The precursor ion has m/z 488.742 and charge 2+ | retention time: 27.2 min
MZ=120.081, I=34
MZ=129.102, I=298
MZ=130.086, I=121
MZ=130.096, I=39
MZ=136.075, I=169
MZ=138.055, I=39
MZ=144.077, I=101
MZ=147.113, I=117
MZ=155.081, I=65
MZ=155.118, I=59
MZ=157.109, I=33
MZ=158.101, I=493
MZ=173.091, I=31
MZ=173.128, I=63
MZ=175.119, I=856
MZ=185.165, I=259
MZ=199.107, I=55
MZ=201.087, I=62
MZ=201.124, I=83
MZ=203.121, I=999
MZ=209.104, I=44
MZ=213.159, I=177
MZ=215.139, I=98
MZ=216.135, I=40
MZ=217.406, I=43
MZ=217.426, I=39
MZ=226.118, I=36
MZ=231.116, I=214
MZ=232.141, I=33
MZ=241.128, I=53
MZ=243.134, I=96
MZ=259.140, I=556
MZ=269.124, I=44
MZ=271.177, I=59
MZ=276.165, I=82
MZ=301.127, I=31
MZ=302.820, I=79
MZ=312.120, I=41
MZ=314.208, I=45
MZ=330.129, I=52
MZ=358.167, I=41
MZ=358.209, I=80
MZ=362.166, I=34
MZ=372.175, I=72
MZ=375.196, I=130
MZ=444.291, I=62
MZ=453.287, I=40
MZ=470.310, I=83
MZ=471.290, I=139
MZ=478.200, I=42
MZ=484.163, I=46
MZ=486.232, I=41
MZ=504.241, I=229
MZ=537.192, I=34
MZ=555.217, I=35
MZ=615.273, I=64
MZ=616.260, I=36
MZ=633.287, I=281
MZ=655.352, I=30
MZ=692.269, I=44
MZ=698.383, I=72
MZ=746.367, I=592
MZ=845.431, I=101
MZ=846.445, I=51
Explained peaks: 157.109 y1-18; 173.091 EA-28 internal; 175.119 y1; 185.165 VL-28 internal; 201.087 EA internal; 203.121 a2; 213.159 VL internal; 215.139 LE-28 internal; 231.116 b2; 243.134 LE internal; 312.120 EEA-18 internal; 330.129 EEA internal; 372.175 LEE internal; 375.196 y3; 486.232 y4-18; 504.241 y4; 615.273 y5-18; 616.260 y5-17; 633.287 y5; 746.367 y6; 845.431 y7
Peptide call: MVLEEAER (almost certain)
PTMs: none
Molecular formula: C40H69N11O15S
Calculated monoisotopic mass: 975.4695 Da
Matched intensity: 54%
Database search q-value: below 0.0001
Source protein: Biosynthetic arginine decarboxylase (speA, B4F1A4)
Organism: Proteus mirabilis
Observed mass: 975.469 Da

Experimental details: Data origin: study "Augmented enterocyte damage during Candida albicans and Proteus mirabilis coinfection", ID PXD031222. The study covers Candida albicans and Proteus mirabilis HI4320. Sample conditions: strain: HI4320; medium: KBM cell culture medium; treatment: none (unconditioned medium); time: 5 h. enzyme=trypsin. Measurements were performed with Q Exactive HF as the instrument.